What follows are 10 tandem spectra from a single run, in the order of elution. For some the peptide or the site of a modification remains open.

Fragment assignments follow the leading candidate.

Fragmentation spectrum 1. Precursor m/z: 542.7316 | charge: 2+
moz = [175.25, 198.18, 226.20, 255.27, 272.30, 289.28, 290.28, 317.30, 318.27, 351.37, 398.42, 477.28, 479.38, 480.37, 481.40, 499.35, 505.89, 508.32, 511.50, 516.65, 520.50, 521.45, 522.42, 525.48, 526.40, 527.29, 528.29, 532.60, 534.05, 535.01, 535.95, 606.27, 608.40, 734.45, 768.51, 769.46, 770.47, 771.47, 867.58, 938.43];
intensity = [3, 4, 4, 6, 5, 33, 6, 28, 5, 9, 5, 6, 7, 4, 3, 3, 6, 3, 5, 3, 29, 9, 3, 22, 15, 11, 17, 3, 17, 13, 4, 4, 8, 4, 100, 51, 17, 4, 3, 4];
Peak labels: 351.37: y3 +GFK, 479.38: y4 +Q, 608.40: y5 +E, 768.51: y6 +C[Carbamidomethyl], 867.58: y7 +V, 317.30: b2 +[Carbamidomethyl]-C[Carbamidomethyl]V, 477.28: b3 +C[Carbamidomethyl], 606.27: b4 +E, 734.45: b5 +Q, 938.43: b7 +GF, 289.28: a2, 534.05: prec-H2O²⁺, 769.46: y6 M+1
Sequences that fit: {"[Carbamidomethyl]-C[Carbamidomethyl]VC[Carbamidomethyl]EQGFK": "fairly high"}
Chemical formula: C44H69N13O15S2
Intensity explained: 56%
Protein match: Tenascin (TNC, P24821)
Stretches of unproven order: G6-F7

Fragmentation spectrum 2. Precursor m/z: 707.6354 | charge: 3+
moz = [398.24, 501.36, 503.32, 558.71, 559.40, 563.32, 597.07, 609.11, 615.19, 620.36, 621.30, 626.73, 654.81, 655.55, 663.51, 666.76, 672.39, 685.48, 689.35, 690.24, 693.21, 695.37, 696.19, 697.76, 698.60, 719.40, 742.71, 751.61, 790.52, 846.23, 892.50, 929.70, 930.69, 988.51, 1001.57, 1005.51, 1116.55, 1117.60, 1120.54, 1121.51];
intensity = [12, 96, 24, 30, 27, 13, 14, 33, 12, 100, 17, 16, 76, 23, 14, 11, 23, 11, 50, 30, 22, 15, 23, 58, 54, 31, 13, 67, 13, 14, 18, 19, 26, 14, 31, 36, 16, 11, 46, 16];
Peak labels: 563.32: y4, 620.36: y5 +G, 719.40: y6 +V, 790.52: y7 +A, 1001.57: y9 +PN, 501.36: y9²⁺, 1116.55: y10 +D, 558.71: y10²⁺, 672.39: y12²⁺ +NI, 892.50: b7, 1005.51: b8 +I, 503.32: b8²⁺, 1120.54: b9 +D, 609.11: b10²⁺ +P, 666.76: b11²⁺ +N, 751.61: b13²⁺ +AV, 988.51: b8-NH3, 663.51: y12-H2O²⁺ or b5, 621.30: y5 M+1, 1117.60: y10 M+1, 1121.51: b9 M+1
Sequences that fit: {"LC[Carbamidomethyl]QC[Propionamide]SDNIDPNAVGNC[Carbamidomethyl]NR": "medium"}

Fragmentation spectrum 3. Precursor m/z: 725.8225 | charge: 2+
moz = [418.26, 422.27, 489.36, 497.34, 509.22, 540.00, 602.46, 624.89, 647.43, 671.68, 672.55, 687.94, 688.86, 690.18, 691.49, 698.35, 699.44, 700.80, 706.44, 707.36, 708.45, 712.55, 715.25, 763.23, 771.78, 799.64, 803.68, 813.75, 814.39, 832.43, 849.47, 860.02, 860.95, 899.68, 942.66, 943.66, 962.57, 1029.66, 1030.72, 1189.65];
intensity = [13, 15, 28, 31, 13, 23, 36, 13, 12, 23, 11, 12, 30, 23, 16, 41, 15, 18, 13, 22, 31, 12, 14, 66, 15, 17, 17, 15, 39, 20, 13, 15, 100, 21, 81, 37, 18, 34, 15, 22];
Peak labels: 489.36: y5, 602.46: y6 +I, 942.66: y9 +PGW, 1029.66: y10 +S, 1189.65: y11 +C[Carbamidomethyl], 422.27: b3 +C[Propionamide]SC[Carbamidomethyl], 509.22: b4 +S, 849.47: b7 +PGW, 962.57: b8 +I, 943.66: y9 M+1, 1030.72: y10 M+1
Sequences that fit: {"C[Propionamide]SC[Carbamidomethyl]SPGWIGDGIK": "low"}

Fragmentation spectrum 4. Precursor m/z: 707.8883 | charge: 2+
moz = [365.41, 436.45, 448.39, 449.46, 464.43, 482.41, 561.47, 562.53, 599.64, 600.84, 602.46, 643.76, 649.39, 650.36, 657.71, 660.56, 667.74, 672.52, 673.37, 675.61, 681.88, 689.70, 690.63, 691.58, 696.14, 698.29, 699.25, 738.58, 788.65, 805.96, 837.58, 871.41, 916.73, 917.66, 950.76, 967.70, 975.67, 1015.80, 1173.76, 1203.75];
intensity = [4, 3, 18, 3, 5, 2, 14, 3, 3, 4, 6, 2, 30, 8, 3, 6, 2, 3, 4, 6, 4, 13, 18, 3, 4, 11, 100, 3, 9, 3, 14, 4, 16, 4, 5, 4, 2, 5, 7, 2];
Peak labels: 448.39: y3 +SE[Carbamidomethyl]R, 561.47: y4 +I, 660.56: y5 +V, 788.65: y6 +Q, 916.73: y7 +Q, 1015.80: y8 +V, 1173.76: y10 +GT, 967.70: b9, 482.41: b5-NH3, 738.58: b7-NH3, 837.58: b8-NH3, 950.76: b9-NH3, 699.25: prec-H2O²⁺, 449.46: y3 M+1, 562.53: y4 M+1, 917.66: y7 M+1
Sequences that fit: {"QLGTVQQVISE[Carbamidomethyl]R": "medium"}

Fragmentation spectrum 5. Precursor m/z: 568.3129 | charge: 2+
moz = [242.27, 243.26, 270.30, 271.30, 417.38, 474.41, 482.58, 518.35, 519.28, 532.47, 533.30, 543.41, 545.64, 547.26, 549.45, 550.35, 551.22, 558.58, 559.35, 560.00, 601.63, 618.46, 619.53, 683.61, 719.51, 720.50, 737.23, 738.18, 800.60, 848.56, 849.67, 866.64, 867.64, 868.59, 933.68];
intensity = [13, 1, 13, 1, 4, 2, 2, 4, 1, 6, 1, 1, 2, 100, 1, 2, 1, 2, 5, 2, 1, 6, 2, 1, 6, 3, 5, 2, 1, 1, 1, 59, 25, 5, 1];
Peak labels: 618.46: y5, 719.51: y6 +T, 866.64: y7 +F, 270.30: b2 +[Carbamidomethyl]-IV, 417.38: b3 +F, 518.35: b4 +T, 474.41: y8-H2O²⁺, 242.27: a2, 559.35: prec-H2O²⁺, 519.28: b4 M+1, 619.53: y5 M+1, 720.50: y6 M+1, 867.64: y7 M+1
Sequences that fit: {"[Carbamidomethyl]-IVFTPTIC[Carbamidomethyl]K": "very low"}

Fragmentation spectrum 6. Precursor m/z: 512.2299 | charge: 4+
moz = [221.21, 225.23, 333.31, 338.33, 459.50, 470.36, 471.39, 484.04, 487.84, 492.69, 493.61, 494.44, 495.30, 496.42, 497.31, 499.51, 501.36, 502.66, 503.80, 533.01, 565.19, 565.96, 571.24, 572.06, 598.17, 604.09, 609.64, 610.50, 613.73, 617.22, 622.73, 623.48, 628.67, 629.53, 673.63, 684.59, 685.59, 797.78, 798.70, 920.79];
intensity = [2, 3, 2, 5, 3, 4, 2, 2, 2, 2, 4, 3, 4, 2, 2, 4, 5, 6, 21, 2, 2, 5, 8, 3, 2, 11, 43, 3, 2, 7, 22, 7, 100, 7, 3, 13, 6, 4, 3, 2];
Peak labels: -
Sequences that fit: unknown

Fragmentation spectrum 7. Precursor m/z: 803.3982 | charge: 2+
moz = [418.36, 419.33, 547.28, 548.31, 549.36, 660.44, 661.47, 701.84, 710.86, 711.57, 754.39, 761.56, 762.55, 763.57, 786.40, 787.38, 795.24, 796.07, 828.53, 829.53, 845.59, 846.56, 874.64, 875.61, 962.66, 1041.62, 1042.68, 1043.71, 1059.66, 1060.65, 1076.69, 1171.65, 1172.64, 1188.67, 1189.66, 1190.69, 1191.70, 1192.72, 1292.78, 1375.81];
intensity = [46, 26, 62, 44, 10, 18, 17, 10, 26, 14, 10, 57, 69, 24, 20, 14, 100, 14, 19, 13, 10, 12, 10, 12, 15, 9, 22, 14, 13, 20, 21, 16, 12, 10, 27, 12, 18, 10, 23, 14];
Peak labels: -
Sequences that fit: no peptide assigned

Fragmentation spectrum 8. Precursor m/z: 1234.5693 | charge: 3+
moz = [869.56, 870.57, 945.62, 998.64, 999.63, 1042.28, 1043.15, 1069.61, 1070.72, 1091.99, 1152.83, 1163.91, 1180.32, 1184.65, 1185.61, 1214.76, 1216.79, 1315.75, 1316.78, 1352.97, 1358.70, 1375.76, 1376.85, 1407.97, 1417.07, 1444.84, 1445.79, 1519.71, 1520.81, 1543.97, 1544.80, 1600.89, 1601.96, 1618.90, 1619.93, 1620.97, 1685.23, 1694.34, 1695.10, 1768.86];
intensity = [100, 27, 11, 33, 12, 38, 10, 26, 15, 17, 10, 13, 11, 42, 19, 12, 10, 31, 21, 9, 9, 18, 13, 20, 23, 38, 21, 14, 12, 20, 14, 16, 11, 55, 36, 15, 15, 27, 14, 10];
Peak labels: 869.56: y8, 998.64: y9 +E, 1069.61: y10 +A, 1184.65: y11 +D, 1315.75: y12 +M, 1444.84: y13 +E, 1042.28: y19²⁺, 1091.99: y20²⁺ +V, 1163.91: y22²⁺ +GS, 945.62: b8, 1375.76: b12, 1519.71: b14 +GS, 1618.90: b15 +V, 1417.07: b26²⁺, 1358.70: b12-NH3, 1600.89: b15-H2O, 1407.97: b26-H2O²⁺, 870.57: y8 M+1, 999.63: y9 M+1, 1070.72: y10 M+1, 1185.61: y11 M+1, 1376.85: b12 M+1, 1445.79: y13 M+1, 1520.81: b14 M+1, 1601.96: b15-H2O M+1, 1619.93: b15 M+1
Sequences that fit: {"TEEQKTEVEETAGSVPAEELVEMDAEPQEAEPAK at M+1": "low"}

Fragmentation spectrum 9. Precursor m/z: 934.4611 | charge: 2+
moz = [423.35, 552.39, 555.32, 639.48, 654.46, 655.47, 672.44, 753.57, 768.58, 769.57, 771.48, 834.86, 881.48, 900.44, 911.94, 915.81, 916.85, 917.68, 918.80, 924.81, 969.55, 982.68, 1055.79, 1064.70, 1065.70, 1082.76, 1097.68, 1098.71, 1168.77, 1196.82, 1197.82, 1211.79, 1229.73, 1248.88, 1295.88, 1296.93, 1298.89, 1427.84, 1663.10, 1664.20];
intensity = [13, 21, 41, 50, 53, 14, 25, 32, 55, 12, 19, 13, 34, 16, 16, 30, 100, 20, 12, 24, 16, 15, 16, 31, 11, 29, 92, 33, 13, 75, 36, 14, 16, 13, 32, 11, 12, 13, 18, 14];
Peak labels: 423.35: y3 +YLK, 552.39: y4 +E, 639.48: y5 +S, 768.58: y6 +E, 881.48: y7 +L, 982.68: y8 +T, 1097.68: y9 +D, 1196.82: y10 +V, 1295.88: y11 +V, 672.44: b6, 771.48: b7 +V, 1229.73: b11, 555.32: b5-H2O, 654.46: b6-H2O, 753.57: b7-H2O, 969.55: b9-H2O, 1082.76: b10-H2O, 1211.79: b11-H2O, 1427.84: b13-H2O, 655.47: b6-H2O M+1, 769.57: y6 M+1, 1098.71: y9 M+1, 1197.82: y10 M+1, 1296.93: y11 M+1
Sequences that fit: {"E[Carbamidomethyl]VSEAVVDTLESEYLK": "very low", "EVSE[Carbamidomethyl]AVVDTLESEYLK": "very low"}
Same sequence; the site is what is uncertain.

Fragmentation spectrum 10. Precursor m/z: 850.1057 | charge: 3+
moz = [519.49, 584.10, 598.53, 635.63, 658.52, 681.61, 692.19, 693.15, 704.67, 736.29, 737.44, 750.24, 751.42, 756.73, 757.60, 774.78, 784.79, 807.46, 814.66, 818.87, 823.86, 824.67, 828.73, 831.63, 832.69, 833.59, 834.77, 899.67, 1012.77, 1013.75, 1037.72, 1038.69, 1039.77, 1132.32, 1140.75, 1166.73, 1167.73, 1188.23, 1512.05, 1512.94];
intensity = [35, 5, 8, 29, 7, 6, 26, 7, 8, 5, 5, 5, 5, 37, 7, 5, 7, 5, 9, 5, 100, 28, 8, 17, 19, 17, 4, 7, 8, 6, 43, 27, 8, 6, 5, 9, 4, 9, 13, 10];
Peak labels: 784.79: y5, 1037.72: y8 +PGV, 519.49: y8²⁺, 1166.73: y9 +E, 584.10: y9²⁺, 899.67: b9, 1012.77: b10 +I, 1140.75: b11 +Q, 635.63: b12²⁺ +E, 692.19: b13²⁺ +L, 1512.05: b14 +E, 756.73: b14²⁺, 598.53: y4 or b6, 1013.75: b10 M+1, 1038.69: y8 M+1, 1167.73: y9 M+1, 1512.94: b14 M+1
Sequences that fit: {"VPGDQTSTIIQELEPGVE[Carbamidomethyl]YFIR": "very low"}

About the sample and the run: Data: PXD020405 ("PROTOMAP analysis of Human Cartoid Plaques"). The sample originates from Homo sapiens. Experimental condition: material: carotid atherosclerotic plaque tissue; clinical group: carotid atherosclerosis; method: SDS-PAGE in-gel tryptic digest, label-free LC-MS/MS; fraction: gel band 1. The proteins had been digested by trypsin. The method of fragmentation was CID. The fragment scans are low resolution (about ±0.5 m/z).